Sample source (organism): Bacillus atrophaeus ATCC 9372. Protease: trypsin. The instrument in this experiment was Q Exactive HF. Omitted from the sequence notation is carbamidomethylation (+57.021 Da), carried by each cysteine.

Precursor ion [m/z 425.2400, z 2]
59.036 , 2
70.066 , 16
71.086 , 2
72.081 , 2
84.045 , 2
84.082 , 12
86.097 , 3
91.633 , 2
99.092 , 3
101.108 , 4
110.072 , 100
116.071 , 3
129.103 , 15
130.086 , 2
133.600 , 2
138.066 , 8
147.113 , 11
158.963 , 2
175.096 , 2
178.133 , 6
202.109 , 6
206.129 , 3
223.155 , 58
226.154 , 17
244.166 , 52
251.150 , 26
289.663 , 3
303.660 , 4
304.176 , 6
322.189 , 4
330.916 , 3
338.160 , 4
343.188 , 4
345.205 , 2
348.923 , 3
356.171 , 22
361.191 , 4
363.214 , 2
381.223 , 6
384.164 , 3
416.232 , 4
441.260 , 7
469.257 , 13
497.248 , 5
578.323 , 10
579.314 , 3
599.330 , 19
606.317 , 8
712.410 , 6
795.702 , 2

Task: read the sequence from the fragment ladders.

The uncharged mass of the precursor at m/z 425.2400 (2+) is 848.465 Da.

y series, C-terminal residue first, counted from water plus a proton (19.018):
y1 147.113: +128.095 = K
y2 244.166: +97.053 = P
y3 381.223: +137.057 = H
y5 599.330: +218.107 = a gap consistent with A + F
y6 712.410: +113.080 = L/I
From the end of the y ladder to the whole peptide (MH+): 137.06 = H

b ions: N-terminus first, starting mass one proton (1.007):
b2 251.150: +250.143 = a gap consistent with H + L/I
b3 322.189: +71.039 = A
b4 469.257: +147.068 = F
b5 606.317: +137.060 = H
Delta (MH+ - H2O - last b): 225.15 = a gap consistent with K + P

It matches HIAFHPK, which is 848.466 Da by calculation. The ladders do not distinguish L from I.

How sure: 99%
Marked peaks:
70.066 P immonium
84.082 K-NH3 immonium
86.097 L/I immonium
101.108 K immonium
110.072 H immonium
129.103 y1-H2O
130.086 y1-NH3
147.113 y1
223.155 a2
226.154 y2-H2O
244.166 y2
251.150 b2
303.660 b5++
304.176 b3-H2O
322.189 b3
343.188 b6-H2O++
356.171 int. AFH
363.214 y3-H2O
381.223 y3
416.232 precursor-H2O++
441.260 a4
469.257 b4
578.323 a5
599.330 y5
606.317 b5
712.410 y6